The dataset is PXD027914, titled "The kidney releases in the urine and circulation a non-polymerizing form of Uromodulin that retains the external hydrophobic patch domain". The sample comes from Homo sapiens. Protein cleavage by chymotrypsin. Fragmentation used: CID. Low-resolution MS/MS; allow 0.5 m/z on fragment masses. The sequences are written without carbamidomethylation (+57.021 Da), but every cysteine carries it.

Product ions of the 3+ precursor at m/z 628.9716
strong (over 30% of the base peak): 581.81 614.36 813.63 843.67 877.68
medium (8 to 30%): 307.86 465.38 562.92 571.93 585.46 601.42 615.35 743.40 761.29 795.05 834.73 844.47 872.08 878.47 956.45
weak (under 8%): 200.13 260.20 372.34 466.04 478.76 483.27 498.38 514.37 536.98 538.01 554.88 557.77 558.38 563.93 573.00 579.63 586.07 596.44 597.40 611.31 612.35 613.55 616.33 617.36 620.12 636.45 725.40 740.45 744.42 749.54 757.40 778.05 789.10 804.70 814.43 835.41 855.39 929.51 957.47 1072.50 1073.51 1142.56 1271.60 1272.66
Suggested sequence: AQPKAEDDTWEPEQKL
Probability: 0.99
PTMs: none; Theoretical neutral mass: 1883.8901 Da; Protein's organism: Homo sapiens; Precursor neutral mass: 1883.893 Da; Stretches of unproven order: A1-Q2, K4-D8, P12-E13
Explained peaks: 260.20 = y2 +KL | 614.36 = y5 +PEQ | 307.86 = y5^2 | 743.40 = y6 +E | 372.34 = y6^2 | 929.51 = y7 +W | 465.38 = y7^2 | 795.05 = y13^2 | 843.67 = y14^2 +P | 200.13 = b2 +AQ | 855.39 = b8 | 956.45 = b9 +T | 478.76 = b9^2 | 1142.56 = b10 +W | 571.93 = b10^2 | 1271.60 = b11 +E | 636.45 = b11^2 | 749.54 = b13^2 +PE | 813.63 = b14^2 +Q | 877.68 = b15^2 +K | 585.46 = b15^3 | 596.44 = y5-18 | 725.40 = y6-18 | 562.92 = b10-18^2 or y14^3 | 834.73 = y14-18^2 or y14-17^2 | 615.35 = y5 iso1 | 744.42 = y6 iso1 | 957.47 = b9 iso1 | 1272.66 = b11 iso1